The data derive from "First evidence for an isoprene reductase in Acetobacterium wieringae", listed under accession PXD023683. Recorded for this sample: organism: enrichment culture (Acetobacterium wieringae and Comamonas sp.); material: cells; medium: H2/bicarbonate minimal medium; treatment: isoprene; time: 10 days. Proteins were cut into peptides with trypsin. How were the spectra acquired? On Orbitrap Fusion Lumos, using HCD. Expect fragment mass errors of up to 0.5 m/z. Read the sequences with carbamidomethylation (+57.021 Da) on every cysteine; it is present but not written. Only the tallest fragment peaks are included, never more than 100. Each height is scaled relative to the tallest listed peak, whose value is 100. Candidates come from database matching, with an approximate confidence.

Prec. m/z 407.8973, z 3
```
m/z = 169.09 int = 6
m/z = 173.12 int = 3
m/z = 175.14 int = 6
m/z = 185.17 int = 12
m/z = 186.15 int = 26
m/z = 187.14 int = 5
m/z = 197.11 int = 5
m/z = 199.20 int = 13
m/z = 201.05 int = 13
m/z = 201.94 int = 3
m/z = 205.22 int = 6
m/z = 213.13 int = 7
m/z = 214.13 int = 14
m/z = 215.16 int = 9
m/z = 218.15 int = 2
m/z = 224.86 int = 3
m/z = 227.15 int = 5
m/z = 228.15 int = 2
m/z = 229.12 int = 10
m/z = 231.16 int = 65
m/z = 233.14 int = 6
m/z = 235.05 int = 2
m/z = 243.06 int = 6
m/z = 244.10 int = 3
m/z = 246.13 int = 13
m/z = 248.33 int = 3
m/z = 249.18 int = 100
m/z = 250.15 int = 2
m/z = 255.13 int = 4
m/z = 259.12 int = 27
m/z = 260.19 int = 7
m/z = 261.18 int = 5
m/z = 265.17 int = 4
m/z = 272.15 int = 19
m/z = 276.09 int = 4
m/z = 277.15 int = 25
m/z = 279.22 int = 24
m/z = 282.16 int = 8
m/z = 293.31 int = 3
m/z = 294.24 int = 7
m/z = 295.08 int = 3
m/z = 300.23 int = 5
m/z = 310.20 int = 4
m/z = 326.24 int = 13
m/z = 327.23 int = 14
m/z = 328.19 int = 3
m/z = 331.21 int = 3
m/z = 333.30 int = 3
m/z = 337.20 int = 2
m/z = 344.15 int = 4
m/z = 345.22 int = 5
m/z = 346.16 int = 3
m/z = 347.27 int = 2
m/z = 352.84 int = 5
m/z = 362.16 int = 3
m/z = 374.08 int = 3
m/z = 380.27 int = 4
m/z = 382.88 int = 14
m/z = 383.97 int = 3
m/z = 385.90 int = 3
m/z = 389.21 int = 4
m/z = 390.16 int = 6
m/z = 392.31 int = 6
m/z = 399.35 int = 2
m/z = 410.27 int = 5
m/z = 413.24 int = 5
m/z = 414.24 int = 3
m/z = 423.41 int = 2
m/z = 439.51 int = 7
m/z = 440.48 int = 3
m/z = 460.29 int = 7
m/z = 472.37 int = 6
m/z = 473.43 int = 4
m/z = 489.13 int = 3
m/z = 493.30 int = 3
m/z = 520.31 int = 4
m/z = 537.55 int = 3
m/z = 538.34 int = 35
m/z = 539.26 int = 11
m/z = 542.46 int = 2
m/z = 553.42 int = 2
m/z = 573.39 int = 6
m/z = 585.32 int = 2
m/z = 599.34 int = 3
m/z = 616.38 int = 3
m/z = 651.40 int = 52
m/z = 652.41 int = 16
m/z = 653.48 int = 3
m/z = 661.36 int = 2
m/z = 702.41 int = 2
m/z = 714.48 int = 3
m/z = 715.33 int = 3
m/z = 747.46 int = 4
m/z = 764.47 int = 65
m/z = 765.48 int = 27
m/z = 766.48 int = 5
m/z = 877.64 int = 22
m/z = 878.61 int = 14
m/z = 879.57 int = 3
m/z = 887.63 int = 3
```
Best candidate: MNVILLEHPR (confidence 0.99)
Elemental formula: C54H92N16O14S
Calculated monoisotopic mass: 1220.6700 Da
Precursor error: +0.1 ppm
What each peak is:
175.14,y1
272.15,y2
538.34,y4
651.40,y5
764.47,y6
382.88,y6 2+
877.64,y7
246.13,b2
345.22,b3
520.31,y4-H2O
229.12,b2-NH3
327.23,b3-H2O
277.15,b5-H2O 2+
326.24,y5 2+ or y8 3+
539.26,y4 M+1
652.41,y5 M+1
765.48,y6 M+1
878.61,y7 M+1